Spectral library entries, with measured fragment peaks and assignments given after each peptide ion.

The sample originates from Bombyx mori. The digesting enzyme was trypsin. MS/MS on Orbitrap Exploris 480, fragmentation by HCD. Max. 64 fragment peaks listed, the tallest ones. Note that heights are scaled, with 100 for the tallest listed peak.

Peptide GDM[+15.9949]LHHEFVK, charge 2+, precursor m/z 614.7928
1102.612 8
1082.475 10 b9+
1018.484 16
983.406 21 b8+
982.512 7
981.496 12
919.408 21 b8-CH4SO+
909.498 9 y7+
880.454 12
836.334 19 b7+
796.411 30 y6+
772.330 14
716.368 7
707.293 14 b6+
695.338 10
679.298 7 a6+
659.353 32 y5+
650.306 9
643.299 8 b6-CH4SO+
596.276 9
582.794 45 prec-CH4SO++
570.233 11 b5+
542.241 13 a5+
527.745 7
522.295 17 y4+
513.247 9 int(HEFV)
506.234 13 b5-CH4SO+
496.773 11
495.748 7
492.204 16 b8++
478.206 23
468.319 7
460.207 13
446.209 15
440.326 11
418.671 14 b7++
414.178 10 int(HEF)
405.176 7
404.676 6
402.272 34
398.708 12 y6++
393.250 14 y3+
386.676 7
369.251 26
320.091 26 b3+
303.204 31
301.116 6
275.127 8
267.109 7
261.156 9
256.164 7
256.094 11 b3-CH4SO+
246.182 36 y2+
219.080 18
213.160 21
201.066 6
185.165 11
175.119 17
171.077 13
147.113 100 y1+
136.076 14
130.086 56 y1-NH3+
129.102 98 y1-H2O+
129.066 9
Confidence in the match: secure

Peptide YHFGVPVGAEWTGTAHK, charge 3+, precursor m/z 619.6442
1254.636 5
1157.588 6
1058.512 46
1057.511 28 b10+
1040.492 7 y10-NH3+
1001.485 6
929.459 23 y8+
928.467 9 b9+
912.439 11
911.431 9 y8-H2O+
858.439 19
857.436 15 b8+
828.460 8
800.408 37 b7+
782.389 8 b7-H2O+
701.344 8 b6+
628.336 9
627.814 9 y12++ 13C
627.315 6 y12++
621.363 5
614.328 54 y6+
604.289 91 b5+
602.269 7
596.316 9 y6-H2O+
576.294 26 a5+
556.272 7
513.279 40 y5+
505.221 21 b4+
495.267 7 y5-H2O+
468.221 9
456.260 7 y4+
454.228 7 int(PVGAE)
448.200 21 b3+
441.226 12 int(HFGV)
440.226 6
370.149 9
367.171 7 int(GTAH)
355.212 14 y3+
351.174 17 b6++
339.179 5
337.679 11
337.177 11
325.188 7 int(PVGA)
301.130 74 b2+
300.155 7
288.135 7 int(WT)
284.172 37 y2+
284.105 18
273.135 16 a2+
266.161 20 y2-H2O+
258.109 6 int(GAE)
254.151 13 int(GVP)
249.159 5
229.119 10
228.113 6
209.104 9 int(AH)
205.098 5 int(FG)
201.124 12
197.129 17 int(VP)
173.093 5 int(TA)
169.134 34 int(VP-CO)
166.062 15
159.092 100 imm. W
156.077 8
Confidence in the match: secure

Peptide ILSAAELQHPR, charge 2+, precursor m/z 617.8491
1121.611 9 y10+
1103.602 1 y10-H2O+
1008.523 100 y9+
991.505 8 y9-NH3+
990.513 3 y9-H2O+
921.492 23 y8+
852.446 2
850.455 35 y7+
833.420 2 y7-NH3+
779.416 24 y6+
762.397 2 y6-NH3+
761.399 1 y6-H2O+
737.358 4
709.367 2
650.374 25 y5+
640.305 1
633.345 2 y5-NH3+
600.287 7
599.297 3
585.322 2 b6+
579.284 1
569.286 1
567.313 2 b6-H2O+
561.307 4 y10++
552.296 1 y10-H2O++
537.290 15 y4+
520.256 2
504.765 8 y9++
495.758 1 y9-H2O++
472.241 5
461.251 4 y8++
454.229 2
425.732 4 y7++
409.231 16 y3+
392.205 2 y3-NH3+
379.207 1 int(LQH)
372.159 1
367.235 3 b4-H2O+
359.156 5 int(SAAE)
343.197 5 int(LSAA)
341.145 2
325.188 1
315.206 3
314.209 8 b3+
296.198 7 b3-H2O+
272.172 30 y2+
255.147 3 y2-NH3+
254.149 4
253.191 1
246.156 5
230.113 5 int(SAA)
227.176 31 b2+
212.104 1 int(SAA-H2O)
201.124 5 int(LS)
201.088 3 int(AE)
199.181 70 a2+
199.107 1
183.113 1 int(LS-H2O)
175.119 8 y1+
173.128 2 int(LS-CO)
173.092 1 int(AE-CO)
159.076 8 int(SA)
143.081 2 int(AA)
131.082 5 int(SA-CO)
Confidence in the match: secure

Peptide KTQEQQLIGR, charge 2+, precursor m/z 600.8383
1088.488 4
1082.549 5
1072.576 48 y9+
1065.524 4
1054.571 5 y9-H2O+
1005.460 9
994.495 4
971.527 34 y8+
954.507 6 y8-NH3+
918.435 7
856.446 4 b7+
843.471 22 y7+
818.372 4
817.380 16
716.330 13
714.426 17 y6+
592.822 4
592.329 11 prec-NH3++
591.841 5 prec-H2O++
586.369 9 y5+
585.262 3
584.267 5
583.284 21
486.264 4 y8++
477.262 4 y8-H2O++
473.200 23
458.310 7 y4+
455.189 65
450.230 4
437.179 15
414.213 3
367.200 6
358.171 3
345.225 9 y3+
340.162 61
322.151 23
304.161 3
288.203 8
284.162 6
283.140 26
266.150 4
265.119 3
262.140 20
254.114 4
244.128 4
232.141 17 y2+
230.148 5 b2+
230.114 4
229.093 3
226.118 4
212.140 7 b2-H2O+
209.102 4
199.108 7
197.129 17
195.113 4
186.124 11
185.128 3
175.119 18 y1+
169.134 14
151.087 4
147.113 8
136.076 10
130.086 4
129.102 100
Confidence in the match: secure